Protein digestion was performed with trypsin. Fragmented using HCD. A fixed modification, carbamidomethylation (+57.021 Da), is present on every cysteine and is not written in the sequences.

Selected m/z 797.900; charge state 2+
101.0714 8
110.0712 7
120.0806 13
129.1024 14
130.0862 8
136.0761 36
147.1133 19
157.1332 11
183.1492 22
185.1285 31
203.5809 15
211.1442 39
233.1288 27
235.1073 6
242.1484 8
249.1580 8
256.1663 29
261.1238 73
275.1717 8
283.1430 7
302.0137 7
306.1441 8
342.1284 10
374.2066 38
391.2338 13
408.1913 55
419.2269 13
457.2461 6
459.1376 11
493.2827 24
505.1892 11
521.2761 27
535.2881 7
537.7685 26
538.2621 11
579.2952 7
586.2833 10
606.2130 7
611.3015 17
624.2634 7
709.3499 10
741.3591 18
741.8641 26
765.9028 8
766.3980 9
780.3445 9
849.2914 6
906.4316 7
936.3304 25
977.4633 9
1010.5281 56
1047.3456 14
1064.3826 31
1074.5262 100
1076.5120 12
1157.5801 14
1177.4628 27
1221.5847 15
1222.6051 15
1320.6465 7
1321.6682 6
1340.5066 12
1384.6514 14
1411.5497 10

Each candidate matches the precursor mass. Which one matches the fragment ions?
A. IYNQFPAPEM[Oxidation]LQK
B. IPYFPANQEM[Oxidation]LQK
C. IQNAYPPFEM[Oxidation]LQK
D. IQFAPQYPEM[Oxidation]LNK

Candidate B: IPYFPANQEM[Oxidation]LQK. b and y ions matched to peaks: 5 for A, 15 for B, 6 for C and 6 for D.

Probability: 0.99
Matched peaks: 147.1133 is y1 | 275.1717 is y2 | 535.2881 is y4 | 906.4316 is y7 | 977.4633 is y8 | 1074.5262 is y9 | 537.7685 is y9++ | 1221.5847 is y10 | 611.3015 is y10++ | 1384.6514 is y11 | 741.3591 is y12++ | 211.1442 is b2 | 374.2066 is b3 | 521.2761 is b4 | 1320.6465 is b11 | 129.1024 is y1-H2O | 130.0862 is y1-NH3 | 1010.5281 is y9-CH4SO | 183.1492 is a2 | 493.2827 is a4 | 765.9028 is precursor-CH4SO++ | 408.1913 is internal PYF | 101.0714 is imm Q | 120.0806 is imm F | 136.0761 is imm Y | 741.8641 is y12++ M+1 | 766.3980 is precursor-CH4SO++ M+1